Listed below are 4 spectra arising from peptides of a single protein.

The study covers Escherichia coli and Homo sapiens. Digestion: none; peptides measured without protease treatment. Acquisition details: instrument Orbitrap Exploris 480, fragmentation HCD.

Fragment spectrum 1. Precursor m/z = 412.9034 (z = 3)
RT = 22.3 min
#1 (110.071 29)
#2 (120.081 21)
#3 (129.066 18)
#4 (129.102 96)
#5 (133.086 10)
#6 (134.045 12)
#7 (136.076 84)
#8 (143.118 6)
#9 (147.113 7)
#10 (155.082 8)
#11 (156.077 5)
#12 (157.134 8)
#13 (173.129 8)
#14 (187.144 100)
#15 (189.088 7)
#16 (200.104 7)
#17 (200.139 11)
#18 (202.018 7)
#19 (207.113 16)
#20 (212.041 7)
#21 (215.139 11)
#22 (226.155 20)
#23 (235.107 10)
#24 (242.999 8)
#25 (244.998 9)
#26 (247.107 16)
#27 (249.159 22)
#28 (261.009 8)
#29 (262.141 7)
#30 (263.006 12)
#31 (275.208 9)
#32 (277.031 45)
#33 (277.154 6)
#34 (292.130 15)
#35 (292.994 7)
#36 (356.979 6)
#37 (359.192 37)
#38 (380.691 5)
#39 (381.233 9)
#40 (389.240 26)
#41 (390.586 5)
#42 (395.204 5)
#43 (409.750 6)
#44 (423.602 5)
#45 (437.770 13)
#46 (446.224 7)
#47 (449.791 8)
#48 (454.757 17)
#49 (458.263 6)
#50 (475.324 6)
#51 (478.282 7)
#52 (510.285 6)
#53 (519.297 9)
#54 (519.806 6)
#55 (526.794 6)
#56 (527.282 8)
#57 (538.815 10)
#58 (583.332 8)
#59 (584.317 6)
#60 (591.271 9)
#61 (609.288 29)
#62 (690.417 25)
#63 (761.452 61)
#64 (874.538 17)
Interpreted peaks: 147.113 = y1 | 275.208 = y2 | 475.324 = y4 | 690.417 = y6 | 761.452 = y7 | 381.233 = y7++ | 874.538 = y8 | 437.770 = y8++ | 519.297 = y9++ | 583.332 = y11++ | 129.066 = b2 | 200.104 = b3 | 129.102 = y1-H2O | 292.130 = int(GAY) | 136.076 = Imm-Y
Ranked matches:
* AGAYIASQTVKK | 99%

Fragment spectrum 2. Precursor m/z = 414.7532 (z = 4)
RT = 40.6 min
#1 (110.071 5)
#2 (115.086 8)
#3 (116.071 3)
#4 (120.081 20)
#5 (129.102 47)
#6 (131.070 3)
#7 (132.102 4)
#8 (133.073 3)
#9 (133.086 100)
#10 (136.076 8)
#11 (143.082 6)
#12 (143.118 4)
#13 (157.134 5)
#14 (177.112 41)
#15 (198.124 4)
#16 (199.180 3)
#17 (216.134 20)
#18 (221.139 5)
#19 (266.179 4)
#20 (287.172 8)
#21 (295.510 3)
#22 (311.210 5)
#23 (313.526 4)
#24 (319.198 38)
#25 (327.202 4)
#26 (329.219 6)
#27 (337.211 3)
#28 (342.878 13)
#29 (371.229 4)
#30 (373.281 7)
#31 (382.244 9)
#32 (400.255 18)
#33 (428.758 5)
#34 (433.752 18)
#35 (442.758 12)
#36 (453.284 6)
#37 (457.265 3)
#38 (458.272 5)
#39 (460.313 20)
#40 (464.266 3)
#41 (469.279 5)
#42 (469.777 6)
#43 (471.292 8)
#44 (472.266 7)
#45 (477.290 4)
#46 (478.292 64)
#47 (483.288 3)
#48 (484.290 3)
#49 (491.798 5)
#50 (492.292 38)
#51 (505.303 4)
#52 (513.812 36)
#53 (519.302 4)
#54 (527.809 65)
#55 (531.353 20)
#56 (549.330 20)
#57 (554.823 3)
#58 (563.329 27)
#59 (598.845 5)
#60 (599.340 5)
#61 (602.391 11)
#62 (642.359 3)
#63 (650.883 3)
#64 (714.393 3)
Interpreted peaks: 132.102 = y1 | 373.281 = y3 | 460.313 = y4 | 531.353 = y5 | 266.179 = y5++ | 602.391 = y6 | 337.211 = y7++ | 442.758 = b7++ | 295.510 = b7+++ | 492.292 = b8++ | 527.809 = b9++ | 563.329 = b10++ | 598.845 = b11++ | 642.359 = b12++ | 478.292 = y10-NH3++ | 433.752 = b7-H2O++ | 483.288 = b8-H2O++ | 519.302 = b9-NH3++ | 554.823 = b10-NH3++ | 287.172 = int(ASK) | 311.210 = int(SKL-H2O) | 329.219 = int(SKL) | 371.229 = int(ISVA) | 400.255 = int(ASKL)
Ranked matches:
* RNKERISVAAASKLL | 99%

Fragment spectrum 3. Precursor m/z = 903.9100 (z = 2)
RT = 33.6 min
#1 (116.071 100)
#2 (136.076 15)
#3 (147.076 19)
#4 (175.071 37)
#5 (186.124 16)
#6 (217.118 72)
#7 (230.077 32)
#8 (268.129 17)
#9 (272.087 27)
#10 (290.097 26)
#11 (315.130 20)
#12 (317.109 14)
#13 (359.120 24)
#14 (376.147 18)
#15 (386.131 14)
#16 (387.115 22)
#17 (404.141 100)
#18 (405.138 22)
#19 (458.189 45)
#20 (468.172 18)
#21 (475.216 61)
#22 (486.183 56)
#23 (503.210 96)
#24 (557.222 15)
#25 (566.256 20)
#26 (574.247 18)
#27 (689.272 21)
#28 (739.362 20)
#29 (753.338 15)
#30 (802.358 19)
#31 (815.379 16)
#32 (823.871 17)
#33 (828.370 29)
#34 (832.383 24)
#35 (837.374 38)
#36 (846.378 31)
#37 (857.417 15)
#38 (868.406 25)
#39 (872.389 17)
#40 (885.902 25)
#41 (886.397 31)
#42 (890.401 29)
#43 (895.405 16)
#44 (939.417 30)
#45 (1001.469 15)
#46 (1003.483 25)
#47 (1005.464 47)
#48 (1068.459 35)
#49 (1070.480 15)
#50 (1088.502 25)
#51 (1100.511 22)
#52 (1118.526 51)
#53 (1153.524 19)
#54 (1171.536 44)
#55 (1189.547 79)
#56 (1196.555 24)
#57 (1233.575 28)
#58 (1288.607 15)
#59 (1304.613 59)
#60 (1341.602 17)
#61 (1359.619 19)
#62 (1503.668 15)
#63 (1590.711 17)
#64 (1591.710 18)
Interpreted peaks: 116.071 = y1 | 217.118 = y2 | 739.362 = y7 | 868.406 = y8 | 1005.464 = y9 | 1233.575 = y11 | 1304.613 = y12 | 175.071 = b2 | 290.097 = b3 | 404.141 = b4 | 503.210 = b5 | 574.247 = b6 | 689.272 = b7 | 802.358 = b8 | 939.417 = b9 | 1068.459 = b10 | 1196.555 = b11 | 1359.619 = b12 | 1503.668 = b14 | 1590.711 = b15 | 846.378 = b16++ | 272.087 = b3-H2O | 386.131 = b4-H2O | 387.115 = b4-NH3 | 486.183 = b5-NH3 | 557.222 = b6-NH3 | 1341.602 = b12-H2O | 837.374 = b16-H2O++ | 147.076 = a2 | 376.147 = a4 | 475.216 = a5 | 895.405 = parent-NH3++ | 230.077 = int(DN) | 317.109 = int(SDN) | 136.076 = Imm-Y | 1591.710 = b15 M+1
Ranked matches:
* SSDNVADLHEKYSGSTP | 99%

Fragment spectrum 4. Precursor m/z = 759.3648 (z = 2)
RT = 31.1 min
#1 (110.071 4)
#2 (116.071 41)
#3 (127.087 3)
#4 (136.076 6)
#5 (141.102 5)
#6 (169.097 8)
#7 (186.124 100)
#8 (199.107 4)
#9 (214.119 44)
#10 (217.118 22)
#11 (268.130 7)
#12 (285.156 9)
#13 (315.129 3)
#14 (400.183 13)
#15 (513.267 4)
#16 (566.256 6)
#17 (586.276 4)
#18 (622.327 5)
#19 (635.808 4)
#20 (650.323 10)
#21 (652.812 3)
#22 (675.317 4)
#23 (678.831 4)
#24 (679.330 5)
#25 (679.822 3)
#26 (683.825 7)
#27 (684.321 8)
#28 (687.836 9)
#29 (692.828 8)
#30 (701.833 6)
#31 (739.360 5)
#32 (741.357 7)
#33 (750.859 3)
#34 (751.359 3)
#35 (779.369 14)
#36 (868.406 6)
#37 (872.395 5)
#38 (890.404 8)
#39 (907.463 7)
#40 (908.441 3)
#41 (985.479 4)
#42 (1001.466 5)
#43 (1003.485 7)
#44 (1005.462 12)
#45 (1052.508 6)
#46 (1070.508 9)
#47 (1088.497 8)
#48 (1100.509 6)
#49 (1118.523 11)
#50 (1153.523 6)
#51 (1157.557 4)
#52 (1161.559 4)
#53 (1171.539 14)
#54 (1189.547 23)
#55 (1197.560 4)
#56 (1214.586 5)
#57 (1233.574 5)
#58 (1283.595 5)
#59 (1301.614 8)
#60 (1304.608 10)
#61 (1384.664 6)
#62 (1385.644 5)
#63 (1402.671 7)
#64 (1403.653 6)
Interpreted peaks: 116.071 = y1 | 217.118 = y2 | 739.360 = y7 | 868.406 = y8 | 1005.462 = y9 | 1233.574 = y11 | 1304.608 = y12 | 652.812 = y12++ | 214.119 = b2 | 285.156 = b3 | 400.183 = b4 | 513.267 = b5 | 650.323 = b6 | 779.369 = b7 | 907.463 = b8 | 1157.557 = b10 | 1214.586 = b11 | 1301.614 = b12 | 1402.671 = b13 | 701.833 = b13++ | 199.107 = y2-H2O | 268.130 = b3-NH3 | 1052.508 = b9-H2O | 1197.560 = b11-NH3 | 1283.595 = b12-H2O | 1385.644 = b13-NH3 | 692.828 = b13-H2O++ | 186.124 = a2 | 622.327 = a6 | 750.859 = parent-NH3++ | 110.071 = Imm-H | 136.076 = Imm-Y | 751.359 = parent-NH3++ M+1
Ranked matches:
* NVADLHEKYSGSTP | 99%

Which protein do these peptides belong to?
Proteasome subunit beta type-5 (PSMB5, P28074, Homo sapiens).

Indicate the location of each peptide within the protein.
AGAYIASQTVKK (81-92), RNKERISVAAASKLL (128-142), SSDNVADLHEKYSGSTP (247-263), NVADLHEKYSGSTP (250-263).

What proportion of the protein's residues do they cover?
The sequence coverage is 44 of 263 residues, equal to 17%.